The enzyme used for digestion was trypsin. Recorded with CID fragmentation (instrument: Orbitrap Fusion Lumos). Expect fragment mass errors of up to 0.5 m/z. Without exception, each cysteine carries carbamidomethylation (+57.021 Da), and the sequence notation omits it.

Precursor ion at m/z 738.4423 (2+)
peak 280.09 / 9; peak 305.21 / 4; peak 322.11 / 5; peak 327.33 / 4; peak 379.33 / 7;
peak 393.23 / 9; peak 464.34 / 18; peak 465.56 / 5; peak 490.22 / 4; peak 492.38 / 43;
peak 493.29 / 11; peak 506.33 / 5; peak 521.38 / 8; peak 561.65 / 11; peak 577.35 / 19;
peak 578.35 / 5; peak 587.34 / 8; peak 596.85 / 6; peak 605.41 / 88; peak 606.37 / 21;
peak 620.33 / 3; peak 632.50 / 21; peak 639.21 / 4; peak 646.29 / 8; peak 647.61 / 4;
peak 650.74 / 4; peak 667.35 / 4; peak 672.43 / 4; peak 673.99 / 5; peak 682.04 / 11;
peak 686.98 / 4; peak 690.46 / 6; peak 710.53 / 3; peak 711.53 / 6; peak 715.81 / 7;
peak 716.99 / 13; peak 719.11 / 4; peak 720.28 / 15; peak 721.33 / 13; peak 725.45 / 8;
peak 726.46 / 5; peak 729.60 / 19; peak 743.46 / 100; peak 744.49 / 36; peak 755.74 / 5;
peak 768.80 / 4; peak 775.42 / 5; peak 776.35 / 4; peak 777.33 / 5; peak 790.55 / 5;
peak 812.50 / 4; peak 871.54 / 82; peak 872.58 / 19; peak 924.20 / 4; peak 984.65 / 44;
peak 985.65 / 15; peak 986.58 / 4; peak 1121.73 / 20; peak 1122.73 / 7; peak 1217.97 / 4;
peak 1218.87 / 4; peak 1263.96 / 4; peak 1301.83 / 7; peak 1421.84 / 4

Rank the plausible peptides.
IVAAHLKPGVSVER
Chance of being right: 99%

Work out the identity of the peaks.
327.33: a4
464.34: a5
490.22: y4
492.38: b5
493.29: b5 isotope
561.65: y10 2+
577.35: a6
587.34: b6-H2O
596.85: y11 2+
605.41: b6
606.37: b6 isotope
632.50: y12 2+
646.29: y6
682.04: y13 2+
725.45: y7-H2O
729.60: parent-H2O 2+
743.46: y7
744.49: y7 isotope
812.50: b8-H2O
871.54: y8
872.58: y8 isotope
984.65: y9
985.65: y9 isotope
1121.73: y10
1122.73: y10 isotope
1301.83: b13

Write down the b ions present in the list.
b5, b6 and b13.